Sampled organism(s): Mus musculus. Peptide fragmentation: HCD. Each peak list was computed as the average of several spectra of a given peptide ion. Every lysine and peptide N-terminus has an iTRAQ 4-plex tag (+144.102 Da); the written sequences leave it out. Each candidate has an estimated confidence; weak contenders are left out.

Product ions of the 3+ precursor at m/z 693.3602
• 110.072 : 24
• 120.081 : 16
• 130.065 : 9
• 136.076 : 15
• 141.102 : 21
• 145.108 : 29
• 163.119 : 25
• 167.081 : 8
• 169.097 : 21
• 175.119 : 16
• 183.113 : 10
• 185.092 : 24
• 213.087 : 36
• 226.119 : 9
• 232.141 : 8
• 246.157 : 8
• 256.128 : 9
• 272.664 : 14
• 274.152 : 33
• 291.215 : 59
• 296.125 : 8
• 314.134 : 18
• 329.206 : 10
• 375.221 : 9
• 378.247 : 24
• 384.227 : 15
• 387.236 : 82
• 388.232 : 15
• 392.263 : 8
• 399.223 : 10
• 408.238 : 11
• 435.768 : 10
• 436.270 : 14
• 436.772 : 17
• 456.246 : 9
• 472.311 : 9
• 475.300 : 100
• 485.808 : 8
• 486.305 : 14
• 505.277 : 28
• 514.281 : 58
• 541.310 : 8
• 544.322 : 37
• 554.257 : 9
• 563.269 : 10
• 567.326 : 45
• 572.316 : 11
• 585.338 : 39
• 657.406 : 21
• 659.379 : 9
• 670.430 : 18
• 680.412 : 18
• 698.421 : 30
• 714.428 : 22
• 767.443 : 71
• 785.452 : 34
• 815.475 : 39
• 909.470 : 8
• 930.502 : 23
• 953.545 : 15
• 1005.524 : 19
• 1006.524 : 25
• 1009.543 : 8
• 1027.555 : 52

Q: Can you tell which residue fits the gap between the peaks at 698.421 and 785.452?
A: The peaks are 87.031 apart, matching serine (S) with residue mass 87.032.

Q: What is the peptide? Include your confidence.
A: ELPTLSPAPDTGLS[Phospho]PSK
Probability: 99%

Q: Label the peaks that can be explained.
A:
- 141.102: internal PA-CO
- 145.108: whole tag
- 167.081: internal SP-H2O
- 169.097: internal PA
- 185.092: internal SP
- 213.087: internal PD
- 246.157: a1
- 256.128: internal SPA
- 272.664: y4-H3PO4 2+
- 274.152: b1
- 291.215: y1
- 296.125: internal PDT-H2O
- 314.134: internal PDT
- 329.206: y5-H3PO4 2+
- 378.247: y2
- 387.236: b2
- 388.232: b2 M+1
- 399.223: internal PTLS
- 408.238: y7-H3PO4 2+
- 475.300: y3
- 514.281: y9-H3PO4 2+
- 544.322: y4-H3PO4
- 563.269: y9 2+
- 567.326: b4-H2O
- 585.338: b4
- 657.406: y5-H3PO4
- 670.430: a5
- 680.412: b5-H2O
- 698.421: b5
- 714.428: y6-H3PO4
- 767.443: b6-H2O
- 785.452: b6
- 815.475: y7-H3PO4
- 930.502: y8-H3PO4
- 953.545: b8
- 1027.555: y9-H3PO4

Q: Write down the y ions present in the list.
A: y1, y2, y3 and y9.

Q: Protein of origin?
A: Phosphatidylinositol 4-kinase beta (Pi4kb, Q8BKC8), residues 253 to 269.

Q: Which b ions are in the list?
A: b1, b2, b4, b5, b6 and b8.

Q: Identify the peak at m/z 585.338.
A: m/z 585.338 is identified as b4, representing the first 4 residues (ELPT), charge 1+.